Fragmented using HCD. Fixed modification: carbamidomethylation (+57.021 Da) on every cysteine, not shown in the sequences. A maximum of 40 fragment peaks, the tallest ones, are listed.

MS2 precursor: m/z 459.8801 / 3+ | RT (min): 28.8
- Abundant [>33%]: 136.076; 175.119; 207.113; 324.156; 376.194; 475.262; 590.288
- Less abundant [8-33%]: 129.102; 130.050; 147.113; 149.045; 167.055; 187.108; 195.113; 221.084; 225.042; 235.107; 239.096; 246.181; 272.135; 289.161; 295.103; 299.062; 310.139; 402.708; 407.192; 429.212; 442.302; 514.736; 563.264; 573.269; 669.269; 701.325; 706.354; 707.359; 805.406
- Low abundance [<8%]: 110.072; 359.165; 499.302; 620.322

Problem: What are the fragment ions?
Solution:
y1 +R	175.119
y2 +N	289.161
y3 +S	376.194
y4 +V	475.262
y5 +D	590.288
b2 +YA	235.107
b4 +PP	429.212
y2-NH3	272.135
y3-NH3	359.165
y6-H2O	701.325
y9-H2O++	514.736
y10-H2O++	563.264
a2	207.113
internal-VS	187.108
internal-PP	195.113
internal-PPE	324.156
internal-PPETED	669.269
imm. Y	136.076

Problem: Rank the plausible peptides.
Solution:
1) YAPPETEDVSNR	99%

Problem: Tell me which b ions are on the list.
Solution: b2 and b4.